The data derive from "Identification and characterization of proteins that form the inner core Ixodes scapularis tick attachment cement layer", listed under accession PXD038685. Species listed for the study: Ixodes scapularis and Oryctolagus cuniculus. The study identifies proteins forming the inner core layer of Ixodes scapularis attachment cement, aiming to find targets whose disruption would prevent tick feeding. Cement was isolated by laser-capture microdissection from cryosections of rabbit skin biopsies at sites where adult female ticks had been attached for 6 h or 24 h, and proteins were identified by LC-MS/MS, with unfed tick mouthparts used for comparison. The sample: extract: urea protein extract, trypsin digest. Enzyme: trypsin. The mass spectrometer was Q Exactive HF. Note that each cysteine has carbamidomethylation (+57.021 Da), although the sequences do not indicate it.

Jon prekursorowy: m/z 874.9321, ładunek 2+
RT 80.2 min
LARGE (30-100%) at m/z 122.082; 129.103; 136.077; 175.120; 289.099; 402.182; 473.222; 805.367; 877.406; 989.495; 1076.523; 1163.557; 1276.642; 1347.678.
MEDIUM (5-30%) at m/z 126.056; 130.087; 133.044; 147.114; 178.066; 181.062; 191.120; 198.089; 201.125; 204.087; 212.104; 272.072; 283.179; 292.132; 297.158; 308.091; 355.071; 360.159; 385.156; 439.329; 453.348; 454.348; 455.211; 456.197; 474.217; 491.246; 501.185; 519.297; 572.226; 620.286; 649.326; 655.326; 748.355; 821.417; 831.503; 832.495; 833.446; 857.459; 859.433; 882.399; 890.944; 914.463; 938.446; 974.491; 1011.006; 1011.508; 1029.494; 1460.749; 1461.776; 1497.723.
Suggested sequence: CQLALSSLAGQEGCVR (99%)
Precursor mass error: +8.6 ppm
Share of listed intensity explained: 51%
Cleavages seen: 11 of 15
Measured neutral mass: 1747.850 Da
Termini: one end was not made by the enzyme
Marked peaks: 1163.557 (y11) | 805.367 (y7) | 289.099 (b2) | 402.182 (b3) | 1276.642 (y12) | 1076.523 (y10) | 473.222 (b4) | 1347.678 (y13) | 175.120 (y1) | 989.495 (y9) | 491.246 (y4) | 1460.749 (y14) | 272.072 (b2-NH3) | 456.197 (b4-NH3) | 133.044 (a1) | 620.286 (y5) | 385.156 (b3-NH3) | 474.217 (y4-NH3) | 201.125 (LS internal) | 748.355 (y6) | 455.211 (b4-H2O) | 655.326 (b6-H2O)